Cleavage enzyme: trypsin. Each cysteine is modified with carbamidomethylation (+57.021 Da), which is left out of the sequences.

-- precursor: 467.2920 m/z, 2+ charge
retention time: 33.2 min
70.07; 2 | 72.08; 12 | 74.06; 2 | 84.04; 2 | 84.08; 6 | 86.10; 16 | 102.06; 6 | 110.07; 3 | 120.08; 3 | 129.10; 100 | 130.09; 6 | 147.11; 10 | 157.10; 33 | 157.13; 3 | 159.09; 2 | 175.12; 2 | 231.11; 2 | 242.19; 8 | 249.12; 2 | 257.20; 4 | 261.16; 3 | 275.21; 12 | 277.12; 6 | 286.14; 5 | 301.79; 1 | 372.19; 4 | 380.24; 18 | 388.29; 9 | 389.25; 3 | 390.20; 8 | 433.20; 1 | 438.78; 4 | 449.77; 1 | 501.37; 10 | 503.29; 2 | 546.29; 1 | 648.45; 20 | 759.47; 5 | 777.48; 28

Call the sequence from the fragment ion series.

Given a precursor m/z of 467.2920 and a charge of 2+, the neutral mass equals 932.569 Da.

y series, C-terminal end first, starting from the mass of water plus a proton (19.018):
y1 147.11: +128.09 = K
y2 275.21: +128.10 = K
y3 388.29: +113.08 = L/I
y4 501.37: +113.08 = L/I
y5 648.45: +147.08 = F
y6 777.48: +129.03 = E
Mass difference, last y ion to MH+: 156.10 = a gap consistent with R, or G + V

b ions, from the N-terminus, starting at a proton (1.007):
b(n) 157.10: +156.09 = a gap consistent with R, or G + V
b(n) 286.14: +129.04 = E
b(n) 433.20: +147.06 = F
b(n) 546.29: +113.09 = L/I
Subtract the last b ion from the whole peptide (MH+, less water): 369.28 = a gap, not read here

Reading, N- to C-terminus: [156.09]EFLLKK (unresolved stretches are given as masses). Mass does not tell L from I, so L stands for either.

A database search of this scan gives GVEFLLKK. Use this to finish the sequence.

GV weighs 156.090, for the gap of 156.09.
Whole peptide: calculated 932.570 Da, measured 932.569.

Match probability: 99%
Peak assignments:
72.08: immonium V
84.04: immonium E-H2O
84.08: immonium K-NH3
86.10: immonium L/I
102.06: immonium E
120.08: immonium F
129.10: a2
130.09: y1-NH3
147.11: y1
157.10: b2
242.19: internal LK
249.12: internal EF-CO
257.20: y2-H2O
261.16: internal FL
275.21: y2
277.12: internal EF
286.14: b3
372.19: internal EFL-H2O
380.24: y6-H2O^2
388.29: y3
389.25: y6^2
390.20: internal EFL
433.20: b4
438.78: y7^2
501.37: y4
503.29: internal EFLL
546.29: b5
648.45: y5
759.47: y6-H2O
777.48: y6